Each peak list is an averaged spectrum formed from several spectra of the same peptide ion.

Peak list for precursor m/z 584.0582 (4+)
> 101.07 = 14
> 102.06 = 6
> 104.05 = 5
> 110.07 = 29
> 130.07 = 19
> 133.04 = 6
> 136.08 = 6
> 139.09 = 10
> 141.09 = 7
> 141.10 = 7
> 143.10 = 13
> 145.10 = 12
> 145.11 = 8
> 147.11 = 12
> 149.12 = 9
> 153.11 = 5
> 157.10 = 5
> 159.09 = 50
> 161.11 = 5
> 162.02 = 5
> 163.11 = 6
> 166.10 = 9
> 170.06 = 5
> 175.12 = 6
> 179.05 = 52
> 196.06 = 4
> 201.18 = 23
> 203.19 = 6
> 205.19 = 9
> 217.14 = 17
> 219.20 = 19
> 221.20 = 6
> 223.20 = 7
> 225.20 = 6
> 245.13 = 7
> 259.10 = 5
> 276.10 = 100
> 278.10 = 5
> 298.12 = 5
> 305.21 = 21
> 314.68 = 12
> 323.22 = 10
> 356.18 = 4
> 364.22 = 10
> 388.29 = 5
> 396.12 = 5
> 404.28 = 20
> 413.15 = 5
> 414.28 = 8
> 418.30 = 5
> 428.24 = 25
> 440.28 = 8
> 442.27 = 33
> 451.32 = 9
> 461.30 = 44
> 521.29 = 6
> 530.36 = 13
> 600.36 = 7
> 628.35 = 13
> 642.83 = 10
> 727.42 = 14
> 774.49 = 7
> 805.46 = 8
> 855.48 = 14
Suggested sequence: [iTRAQ8plex]-HWVQWQDPFPK[iTRAQ8plex]PC[Carbamidomethyl], 0.99
Modified residues: an iTRAQ 8-plex tag on the N-terminus, an iTRAQ 8-plex tag on K11 and carbamidomethylation on C13; Calculated mass: 2332.2037 Da; Matched intensity: 56%; Taxon: Escherichia coli; Order taken from the database: Q6-D7, P8-F9, P10-K11
Matched peaks:
  276.10 y2
  179.05 y1
  159.09 imm(W)
  442.27 b1
  110.07 imm(H)
  428.24 b4^2+
  305.21 tag ion
  217.14 int(PF-CO)
  101.07 imm(Q)
  727.42 b3
  855.48 b4
  530.36 int(PK[iTRAQ8plex])
  628.35 b2
  314.68 b2^2+
  364.22 b3^2+
  642.83 b7^2+
  414.28 a1
  805.46 y4
  245.13 int(PF)
  774.49 int(PFPK[iTRAQ8plex])
  600.36 a2
  133.04 imm(C(cam))
  521.29 b5^2+

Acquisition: The sample under study is from Escherichia coli. The peptide ions were fragmented by HCD.